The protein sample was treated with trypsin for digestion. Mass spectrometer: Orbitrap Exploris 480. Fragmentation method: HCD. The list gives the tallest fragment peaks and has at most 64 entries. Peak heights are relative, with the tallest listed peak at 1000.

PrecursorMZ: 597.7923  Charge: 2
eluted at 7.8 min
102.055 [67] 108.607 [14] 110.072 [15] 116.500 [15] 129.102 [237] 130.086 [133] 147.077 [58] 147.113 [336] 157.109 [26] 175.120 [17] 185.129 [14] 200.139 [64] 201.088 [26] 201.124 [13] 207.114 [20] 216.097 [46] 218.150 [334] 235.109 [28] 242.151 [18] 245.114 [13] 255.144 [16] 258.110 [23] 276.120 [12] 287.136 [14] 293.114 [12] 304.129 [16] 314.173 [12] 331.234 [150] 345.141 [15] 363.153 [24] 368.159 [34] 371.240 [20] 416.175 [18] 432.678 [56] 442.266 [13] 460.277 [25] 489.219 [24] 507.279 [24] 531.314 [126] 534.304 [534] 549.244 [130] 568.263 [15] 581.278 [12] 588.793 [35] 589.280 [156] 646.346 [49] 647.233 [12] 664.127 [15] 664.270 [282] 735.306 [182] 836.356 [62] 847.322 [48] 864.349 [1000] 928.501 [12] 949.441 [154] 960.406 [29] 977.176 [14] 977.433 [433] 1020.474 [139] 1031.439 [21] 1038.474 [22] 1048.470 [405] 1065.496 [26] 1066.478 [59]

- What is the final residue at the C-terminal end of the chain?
  Lysine, written K.

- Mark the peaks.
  {"147.113": "y1+ +K", "218.150": "y2+ +A", "331.234": "y3+ +L", "460.277": "y4+ +E", "531.314": "y5+ +A", "646.346": "y6+ +D", "1038.474": "y9+ +NYD", "549.244": "b4+", "664.270": "b5+ +D", "735.306": "b6+ +A", "368.159": "b6++", "864.349": "b7+ +E", "432.678": "b7++", "977.433": "b8+ +L", "489.219": "b8++", "1048.470": "b9+ +A", "129.102": "y1-H2O+", "130.086": "y1-NH3+", "200.139": "y2-H2O+", "201.124": "y2-NH3+", "442.266": "y4-H2O+", "847.322": "b7-NH3+", "960.406": "b8-NH3+", "1031.439": "b9-NH3+", "836.356": "a7+", "949.441": "a8+", "1020.474": "a9+", "589.280": "prec-NH3++", "185.129": "LA internal", "201.088": "AE internal", "314.173": "AEL internal", "102.055": "Imm-E"}

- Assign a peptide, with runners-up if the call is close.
  RNYDDAELAK (very high, 99%)